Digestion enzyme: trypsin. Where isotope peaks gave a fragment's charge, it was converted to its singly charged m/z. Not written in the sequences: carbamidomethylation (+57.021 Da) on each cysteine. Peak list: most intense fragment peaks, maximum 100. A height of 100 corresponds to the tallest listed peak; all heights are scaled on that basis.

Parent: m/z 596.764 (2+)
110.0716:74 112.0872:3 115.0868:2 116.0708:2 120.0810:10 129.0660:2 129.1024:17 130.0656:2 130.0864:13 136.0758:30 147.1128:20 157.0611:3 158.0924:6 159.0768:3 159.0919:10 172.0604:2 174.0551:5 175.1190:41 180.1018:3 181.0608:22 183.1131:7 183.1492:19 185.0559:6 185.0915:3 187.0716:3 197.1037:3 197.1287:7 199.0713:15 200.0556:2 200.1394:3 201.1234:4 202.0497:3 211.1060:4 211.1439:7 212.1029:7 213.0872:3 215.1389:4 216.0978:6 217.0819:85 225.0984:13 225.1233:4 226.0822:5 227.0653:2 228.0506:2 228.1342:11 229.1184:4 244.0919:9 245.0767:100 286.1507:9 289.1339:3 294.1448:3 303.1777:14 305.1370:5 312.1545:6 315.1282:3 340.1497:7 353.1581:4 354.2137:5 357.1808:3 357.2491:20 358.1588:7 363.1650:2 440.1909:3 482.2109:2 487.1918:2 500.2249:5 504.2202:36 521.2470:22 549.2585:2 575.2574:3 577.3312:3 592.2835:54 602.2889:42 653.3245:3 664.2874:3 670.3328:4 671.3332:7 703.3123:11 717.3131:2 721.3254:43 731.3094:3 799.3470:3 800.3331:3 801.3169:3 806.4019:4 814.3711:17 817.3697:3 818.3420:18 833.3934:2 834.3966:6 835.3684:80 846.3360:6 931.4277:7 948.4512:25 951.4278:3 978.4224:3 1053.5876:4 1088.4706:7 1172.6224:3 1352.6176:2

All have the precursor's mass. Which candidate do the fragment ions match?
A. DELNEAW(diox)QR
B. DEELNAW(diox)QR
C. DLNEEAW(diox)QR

A: DELNEAW(diox)QR.

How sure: highly likely, 90%
Identified fragments: [(112.0872, "imm. R-NH3"), (158.0924, "y1-NH3"), (159.0919, "imm. W"), (175.1190, "y1"), (200.1394, "internal LN-CO"), (216.0978, "internal NE-CO"), (217.0819, "a2"), (226.0822, "internal NE-H2O"), (227.0653, "b2-H2O"), (228.1342, "internal LN"), (244.0919, "internal NE"), (245.0767, "b2"), (286.1507, "y2-NH3"), (303.1777, "y2"), (315.1282, "internal NEA"), (340.1497, "b3-H2O"), (358.1588, "b3"), (504.2202, "y3-NH3"), (521.2470, "y3"), (575.2574, "y4-NH3"), (592.2835, "y4"), (703.3123, "y5-H2O"), (721.3254, "y5"), (818.3420, "y6-NH3"), (835.3684, "y6"), (931.4277, "y7-NH3"), (948.4512, "y7")]